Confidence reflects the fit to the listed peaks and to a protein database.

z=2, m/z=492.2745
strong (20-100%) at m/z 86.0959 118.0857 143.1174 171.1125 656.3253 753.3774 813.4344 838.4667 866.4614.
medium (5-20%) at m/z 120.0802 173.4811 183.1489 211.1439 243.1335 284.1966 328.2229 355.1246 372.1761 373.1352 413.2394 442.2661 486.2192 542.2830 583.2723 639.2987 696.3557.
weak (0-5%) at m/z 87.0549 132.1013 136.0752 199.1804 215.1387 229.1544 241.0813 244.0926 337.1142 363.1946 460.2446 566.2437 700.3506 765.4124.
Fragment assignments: {"y1 +V": 118.0857, "y3 +PL": 328.2229, "y4 +N": 442.2661, "y6 +EE": 700.3506, "y7 +I": 813.4344, "b2 +AV": 171.1125, "b3 +I": 284.1966, "b4 +E": 413.2394, "b5 +E": 542.2830, "b6 +N": 656.3253, "b7 +P": 753.3774, "b8 +L": 866.4614, "b6-NH3": 639.2987, "a2": 143.1174, "a8": 838.4667, "internal PL-CO": 183.1489, "internal PL": 211.1439, "internal IE-CO": 215.1387, "internal IE": 243.1335, "internal EN": 244.0926, "internal EEN-H2O": 355.1246, "internal IEE": 372.1761, "internal EEN": 373.1352, "internal IEEN": 486.2192, "L/I immonium": 86.0959, "N immonium": 87.0549}
Sequence: AVIEENPLV, high
Modified residues: none; Monoisotopic mass: 982.5335 Da; Matched intensity: 90%; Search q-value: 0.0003; Protein: Zinc finger protein 510 (ZNF510, Q9Y2H8); Observed mass: 982.534 Da; Stretches of unproven order: A1-V2

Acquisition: The biological material was derived from Homo sapiens. Recorded for this sample: run type: fraction series; strain: SK-N-MC expressing HLA-A*02:01; material: cells; health: Ewing sarcoma; treatment: untreated; extract: HLA class I peptides (bb7.2 immunoprecipitation); fraction: 10. No enzymatic digestion preceded the measurement of these peptides. The mass spectrometer used for acquisition was Orbitrap Fusion.